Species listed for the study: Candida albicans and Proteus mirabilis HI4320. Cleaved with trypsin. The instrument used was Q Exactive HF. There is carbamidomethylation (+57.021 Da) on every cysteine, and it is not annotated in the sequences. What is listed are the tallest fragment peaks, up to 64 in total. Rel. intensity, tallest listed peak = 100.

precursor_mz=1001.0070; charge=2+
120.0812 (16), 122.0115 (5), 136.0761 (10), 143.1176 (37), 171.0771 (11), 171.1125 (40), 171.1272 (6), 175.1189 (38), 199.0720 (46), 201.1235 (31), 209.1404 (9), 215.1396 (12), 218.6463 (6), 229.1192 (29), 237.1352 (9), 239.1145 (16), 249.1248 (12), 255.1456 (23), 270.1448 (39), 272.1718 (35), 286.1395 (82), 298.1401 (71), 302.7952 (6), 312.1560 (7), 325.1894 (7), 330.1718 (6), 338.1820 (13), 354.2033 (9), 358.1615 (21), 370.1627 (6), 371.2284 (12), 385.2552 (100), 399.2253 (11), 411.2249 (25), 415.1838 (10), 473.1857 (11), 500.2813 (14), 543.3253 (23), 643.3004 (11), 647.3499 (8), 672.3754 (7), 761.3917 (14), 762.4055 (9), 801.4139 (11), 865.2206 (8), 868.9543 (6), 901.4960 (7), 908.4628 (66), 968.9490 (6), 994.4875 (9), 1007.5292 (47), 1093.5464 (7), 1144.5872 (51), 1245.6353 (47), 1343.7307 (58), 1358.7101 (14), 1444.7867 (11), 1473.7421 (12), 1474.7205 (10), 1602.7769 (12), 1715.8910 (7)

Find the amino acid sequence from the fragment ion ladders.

The 2+ precursor at m/z 1001.0070 corresponds to a neutral mass of 1999.999 Da.

y-ion series, C-terminus onward, starting at 19.018 (water plus a proton):
y1 175.1189: +156.1011 = R
y2 272.1718: +97.0529 = P
y3 385.2552: +113.0834 = L/I
y4 500.2813: +115.0261 = D
y5 647.3499: +147.0686 = F
y6 761.3917: +114.0418 = N
y7 908.4628: +147.0711 = F
y8 1007.5292: +99.0664 = V
y9 1144.5872: +137.0580 = H
y10 1245.6353: +101.0481 = T
y11 1358.7101: +113.0748 = L/I
y12 1473.7421: +115.0320 = D
y13 1602.7769: +129.0348 = E
Going from the last y ion to the whole peptide (MH+): 398.23 = an unresolved gap

The b-ion series, read from the N-terminus, with a start of 1.007 (one proton):
b2 171.1125: +170.1052 = a gap that may be A + V, or G + L/I (this step gives no order)
b3 286.1395: +115.0270 = D
b4 399.2253: +113.0858 = L/I
b6 643.3004: +244.0751 = a gap that may be D + E, or M(+15.99) + P (this step gives no order)
b ion 994.4875: +351.1871 = an unresolved gap
b ion 1093.5464: +99.0589 = V

Reading, N- to C-terminus: {170.1052}DLEDLTHVFNFDLPR (unresolved stretches are given as masses). Mass does not tell L from I, so L stands for either.

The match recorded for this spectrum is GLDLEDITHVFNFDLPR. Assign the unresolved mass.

Gap 170.1052 -> GL (170.106)
Peptide mass: 2000.000 Da (calculated).

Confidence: 0.99
Peak labels:
ion	m/z
Imm-F	120.08
a2	143.12
b2	171.11
y1	175.12
internal LD-28	201.12
internal HV-28	209.14
internal IT	215.14
internal LD	229.12
internal HV	237.14
internal TH	239.11
y2-17	255.15
y2	272.17
b3	286.14
internal THV	338.18
internal DLE	358.16
a4	371.23
y3	385.26
b4	399.23
internal DLED	473.19
y4	500.28
b6	643.30
y5	647.35
y6	761.39
y7	908.46
b9	994.49
y8	1007.53
b10	1093.55
y9	1144.59
y10	1245.64
y11	1358.71
y12	1473.74
y13	1602.78
y14	1715.89